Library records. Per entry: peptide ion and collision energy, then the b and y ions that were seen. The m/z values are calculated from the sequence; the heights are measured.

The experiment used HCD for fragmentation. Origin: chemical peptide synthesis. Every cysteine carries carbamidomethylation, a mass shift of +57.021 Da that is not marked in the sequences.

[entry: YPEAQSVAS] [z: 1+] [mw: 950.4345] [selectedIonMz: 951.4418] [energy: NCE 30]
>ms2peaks
• 261.123; I=77 <b_2+>
• 390.166; I=96 <b_3+>
• 461.203; I=89 <b_4+>
• 589.262; I=100 <b_5+>
• 676.294; I=66 <b_6+>
• 775.362; I=41 <b_7+>
• 846.399; I=37 <b_8+>

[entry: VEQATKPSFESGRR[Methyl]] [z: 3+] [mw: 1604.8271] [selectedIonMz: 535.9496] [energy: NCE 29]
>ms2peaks
• 189.135; I=4 <y_1+>
• 229.118; I=24 <b_2+>
• 245.148; I=6 <y_4++>
• 357.177; I=10 <b_3+>
• 428.214; I=3 <b_4+>
• 475.246; I=31 <y_8++>
• 489.289; I=1 <y_4+>
• 539.294; I=17 <y_9++>
• 589.817; I=47 <y_10++>
• 625.336; I=80 <y_11++>
• 689.365; I=100 <y_12++>
• 753.887; I=29 <y_13++>
• 949.485; I=3 <y_8+>

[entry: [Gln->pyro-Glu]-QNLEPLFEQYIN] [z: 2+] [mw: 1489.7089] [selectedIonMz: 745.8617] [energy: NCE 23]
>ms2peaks
• 133.061; I=50 <y_1+>
• 226.082; I=4 <b_2+>
• 246.145; I=18 <y_2+>
• 339.166; I=74 <b_3+>
• 409.208; I=5 <y_3+>
• 468.209; I=45 <b_4+>
• 537.267; I=4 <y_4+>
• 565.262; I=6 <b_5+>
• 666.309; I=6 <y_5+>
• 678.346; I=18 <b_6+>
• 813.378; I=5 <y_6+>
• 825.414; I=16 <b_7+>
• 954.457; I=4 <b_8+>
• 1023.515; I=100 <y_8+>
• 1152.557; I=7 <y_9+>
• 1245.579; I=31 <b_10+>

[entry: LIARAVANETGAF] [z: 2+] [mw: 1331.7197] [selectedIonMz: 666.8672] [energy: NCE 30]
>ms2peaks
• 166.086; I=100 <y_1+>
• 227.175; I=16 <b_2+>
• 237.123; I=35 <y_2+>
• 294.145; I=7 <y_3+>
• 395.193; I=12 <y_4+>
• 405.253; I=4 <b_8++>
• 454.314; I=4 <b_4+>
• 469.775; I=21 <b_9++>
• 520.298; I=8 <b_10++>
• 525.351; I=4 <b_5+>
• 548.809; I=17 <b_11++>
• 624.419; I=36 <b_6+>
• 695.456; I=33 <b_7+>
• 809.499; I=35 <b_8+>
• 938.542; I=48 <b_9+>
• 1039.589; I=30 <b_10+>
• 1096.611; I=36 <b_11+>
• 1106.559; I=7 <y_11+>
• 1167.648; I=22 <b_12+>

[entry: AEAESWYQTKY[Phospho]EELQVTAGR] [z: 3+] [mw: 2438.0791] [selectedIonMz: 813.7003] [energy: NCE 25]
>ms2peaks
• 175.119; I=4 <y_1+>
• 201.087; I=56 <b_2+>
• 232.140; I=9 <y_2+>
• 272.124; I=18 <b_3+>
• 303.178; I=10 <y_3+>
• 372.722; I=3 <y_7++>
• 401.167; I=14 <b_4+>
• 404.225; I=53 <y_4+>
• 503.294; I=59 <y_5+>
• 631.352; I=54 <y_6+>
• 674.278; I=4 <b_6+>
• 687.327; I=12 <y_11++>
• 719.290; I=5 <b_11++>
• 737.851; I=20 <y_12++>
• 744.436; I=32 <y_7+>
• 783.811; I=23 <b_12++>
• 801.880; I=5 <y_13++>
• 848.332; I=31 <b_13++>
• 873.479; I=15 <y_8+>
• 883.411; I=43 <y_14++>
• 904.874; I=18 <b_14++>
• 968.904; I=11 <b_15++>
• 976.451; I=33 <y_15++>
• 1002.521; I=4 <y_9+>
• 1019.967; I=77 <y_16++>
• 1066.448; I=3 <b_9+>
• 1084.488; I=35 <y_17++>
• 1120.007; I=100 <y_18++>
• 1184.528; I=3 <y_19++>
• 1245.551; I=6 <y_10+>

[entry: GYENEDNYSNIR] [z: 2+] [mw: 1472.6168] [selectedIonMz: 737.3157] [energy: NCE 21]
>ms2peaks
• 175.119; I=41 <y_1+>
• 221.092; I=69 <b_2+>
• 288.203; I=27 <y_2+>
• 350.135; I=29 <b_3+>
• 402.246; I=29 <y_3+>
• 464.178; I=15 <b_4+>
• 489.278; I=100 <y_4+>
• 562.752; I=15 <y_9++>
• 593.220; I=30 <b_5+>
• 627.273; I=56 <y_10++>
• 652.341; I=49 <y_5+>
• 708.247; I=11 <b_6+>
• 708.805; I=9 <y_11++>
• 766.384; I=41 <y_6+>
• 822.290; I=6 <b_7+>
• 881.411; I=88 <y_7+>
• 985.353; I=13 <b_8+>
• 1010.454; I=38 <y_8+>
• 1072.385; I=4 <b_9+>
• 1124.497; I=67 <y_9+>
• 1186.428; I=4 <b_10+>
• 1253.539; I=19 <y_10+>
• 1299.512; I=7 <b_11+>

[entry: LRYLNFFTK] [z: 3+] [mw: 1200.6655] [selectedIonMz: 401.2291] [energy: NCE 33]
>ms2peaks
• 147.113; I=58 <y_1+>
• 198.118; I=2 <y_3++>
• 217.132; I=4 <b_3++>
• 248.160; I=100 <y_2+>
• 270.192; I=94 <b_2+>
• 271.652; I=4 <y_4++>
• 395.229; I=63 <y_3+>
• 433.256; I=84 <b_3+>
• 542.297; I=26 <y_4+>
• 544.798; I=1 <y_8++>
• 546.340; I=47 <b_4+>
• 656.340; I=9 <y_5+>
• 660.383; I=53 <b_5+>
• 769.424; I=1 <y_6+>
• 807.451; I=3 <b_6+>

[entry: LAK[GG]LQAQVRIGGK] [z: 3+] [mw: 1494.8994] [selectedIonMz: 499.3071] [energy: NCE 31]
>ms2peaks
• 147.113; I=7 <y_1+>
• 185.128; I=23 <b_2+>
• 204.134; I=6 <y_2+>
• 261.156; I=13 <y_3+>
• 265.674; I=1 <y_5++>
• 315.208; I=1 <y_6++>
• 334.708; I=1 <b_5++>
• 374.240; I=6 <y_4+>
• 379.238; I=5 <y_7++>
• 414.756; I=17 <y_8++>
• 427.266; I=42 <b_3+>
• 478.785; I=30 <y_9++>
• 530.341; I=15 <y_5+>
• 535.327; I=86 <y_10++>
• 540.350; I=7 <b_4+>
• 561.841; I=2 <b_9++>
• 618.383; I=1 <b_10++>
• 629.409; I=20 <y_6+>
• 646.893; I=1 <b_11++>
• 656.396; I=100 <y_11++>
• 668.409; I=5 <b_5+>
• 675.404; I=2 <b_12++>
• 691.915; I=81 <y_12++>
• 739.446; I=4 <b_6+>
• 757.468; I=18 <y_7+>
• 828.505; I=40 <y_8+>
• 867.505; I=1 <b_7+>
• 956.564; I=19 <y_9+>
• 1069.648; I=12 <y_10+>

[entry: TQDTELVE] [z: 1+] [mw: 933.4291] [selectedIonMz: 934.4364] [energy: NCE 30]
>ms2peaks
• 230.114; I=84 <b_2+>
• 247.129; I=18 <y_2+>
• 345.140; I=100 <b_3+>
• 446.188; I=45 <b_4+>
• 575.231; I=80 <b_5+>
• 688.315; I=54 <b_6+>